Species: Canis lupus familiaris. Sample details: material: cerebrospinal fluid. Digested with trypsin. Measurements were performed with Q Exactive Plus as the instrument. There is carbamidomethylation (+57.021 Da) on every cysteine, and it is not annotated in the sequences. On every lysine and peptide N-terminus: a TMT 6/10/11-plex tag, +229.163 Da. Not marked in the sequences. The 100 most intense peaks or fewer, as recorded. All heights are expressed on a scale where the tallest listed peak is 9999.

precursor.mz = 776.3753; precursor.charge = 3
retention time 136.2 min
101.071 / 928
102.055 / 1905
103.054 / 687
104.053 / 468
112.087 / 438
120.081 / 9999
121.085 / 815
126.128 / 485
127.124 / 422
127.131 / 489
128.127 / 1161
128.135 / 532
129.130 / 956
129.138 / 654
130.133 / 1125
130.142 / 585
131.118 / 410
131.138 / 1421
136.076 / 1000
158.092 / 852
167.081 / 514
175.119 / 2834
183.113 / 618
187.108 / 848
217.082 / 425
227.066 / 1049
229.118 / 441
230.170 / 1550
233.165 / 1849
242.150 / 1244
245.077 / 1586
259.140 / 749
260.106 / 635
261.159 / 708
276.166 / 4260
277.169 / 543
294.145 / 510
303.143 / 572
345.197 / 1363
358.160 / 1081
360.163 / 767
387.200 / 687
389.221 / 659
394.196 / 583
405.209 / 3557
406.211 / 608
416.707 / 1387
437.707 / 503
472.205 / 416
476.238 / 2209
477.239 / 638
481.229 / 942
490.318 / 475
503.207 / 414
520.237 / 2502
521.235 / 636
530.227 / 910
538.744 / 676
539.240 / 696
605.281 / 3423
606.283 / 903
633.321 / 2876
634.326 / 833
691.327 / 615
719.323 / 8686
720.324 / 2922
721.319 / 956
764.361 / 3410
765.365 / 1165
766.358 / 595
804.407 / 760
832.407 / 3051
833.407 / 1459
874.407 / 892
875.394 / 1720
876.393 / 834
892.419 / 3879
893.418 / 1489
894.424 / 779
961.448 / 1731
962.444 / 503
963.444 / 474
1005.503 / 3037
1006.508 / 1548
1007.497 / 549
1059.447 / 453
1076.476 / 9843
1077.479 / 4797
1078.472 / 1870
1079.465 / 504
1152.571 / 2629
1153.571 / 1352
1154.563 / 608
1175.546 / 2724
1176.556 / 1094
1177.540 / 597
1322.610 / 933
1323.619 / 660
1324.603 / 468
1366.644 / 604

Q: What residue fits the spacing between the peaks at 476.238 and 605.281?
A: The separation is 129.043, consistent with glutamate (E) at residue mass 129.043.

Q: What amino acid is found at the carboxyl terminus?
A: R, that is, arginine.

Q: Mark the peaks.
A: y1 175.119; y2 276.166; y3 405.209; y4 520.237; y5 633.321; y6 764.361; y7 892.419; y8 1005.503; y9 1152.571; b1 345.197; b2 476.238; b3 605.281; b4 719.323; b5 832.407; b6 961.448; b7 1076.476; b8 1175.546; b9 1322.610; y1-NH3 158.092; y2-NH3 259.140; y3-H2O 387.200; y4-NH3 503.207; y7-H2O 874.407; y7-NH3 875.394; y7-H2O++ 437.707; b7-NH3 1059.447; a4 691.327; a5 804.407; internal ED-CO 217.082; internal ED-H2O 227.066; internal LD 229.118; internal FI-CO 233.165; internal IQ 242.150; internal ED 245.077; internal QM 260.106; internal FI 261.159; internal LED 358.160; internal FIQ 389.221; internal NLED 472.205; immonium Q 101.071; immonium E 102.055; immonium M 104.053; immonium R-NH3 112.087; immonium F 120.081; intact tag 230.170; reporter 126.128; reporter 127.124; reporter 127.131; reporter 128.127; reporter 128.135; reporter 129.130; reporter 129.138; reporter 130.133; reporter 130.142; reporter 131.138; immonium F iso1 121.085; y2 iso1 277.169; y3 iso1 406.211; b2 iso1 477.239; y4 iso1 521.235; b3 iso1 606.283; y5 iso1 634.326; b4 iso1 720.324; y6 iso1 765.365; b5 iso1 833.407; y7-NH3 iso1 876.393; y7 iso1 893.418; y7 iso2 894.424; b6 iso1 962.444; b6 iso2 963.444; y8 iso1 1006.508; b7 iso1 1077.479; y9 iso1 1153.571; b8 iso1 1176.556; b9 iso1 1323.619

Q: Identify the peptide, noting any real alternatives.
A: DMENLEDVFIQMLDETR
Estimated confidence: 99%
Close rivals: -

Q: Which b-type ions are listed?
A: b1, b2, b3, b4, b5, b6, b7, b8 and b9.

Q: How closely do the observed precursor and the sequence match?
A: That is an error of +0.7 ppm, since the calculated m/z is 776.3747.

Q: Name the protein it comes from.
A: Complement factor B (CFB, A0A8C0RS56), residues 487 to 503.